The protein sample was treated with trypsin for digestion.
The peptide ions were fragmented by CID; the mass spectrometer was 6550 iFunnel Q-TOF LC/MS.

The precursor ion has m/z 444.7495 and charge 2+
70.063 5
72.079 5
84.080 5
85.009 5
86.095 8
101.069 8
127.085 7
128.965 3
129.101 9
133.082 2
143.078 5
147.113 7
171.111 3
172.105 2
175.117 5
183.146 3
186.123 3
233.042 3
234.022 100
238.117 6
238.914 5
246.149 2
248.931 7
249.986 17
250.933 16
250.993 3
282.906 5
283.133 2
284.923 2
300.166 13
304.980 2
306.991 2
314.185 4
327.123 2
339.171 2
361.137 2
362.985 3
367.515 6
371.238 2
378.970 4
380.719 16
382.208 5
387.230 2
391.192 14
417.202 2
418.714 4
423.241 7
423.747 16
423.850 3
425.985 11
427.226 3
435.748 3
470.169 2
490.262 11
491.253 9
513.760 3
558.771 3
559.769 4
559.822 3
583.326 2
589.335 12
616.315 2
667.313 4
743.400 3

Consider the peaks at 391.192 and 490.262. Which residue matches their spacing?
The gap comes to 99.070. The residue that fits is valine (V), residue mass 99.068.

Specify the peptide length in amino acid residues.
Residue count: 8.

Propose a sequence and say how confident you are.
GAK[Carbamyl]VVTDR
Confidence: good, 90%
Runners-up: none in contention

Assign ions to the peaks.
72.08 is imm. V, 101.07 is a2+, 175.12 is y1+, 300.17 is b3+, 380.72 is y6++, 382.21 is b4-NH3+, 391.19 is y3+, 435.75 is p-H2O++, 490.26 is y4+, 589.34 is y5+, 743.40 is y6-NH3+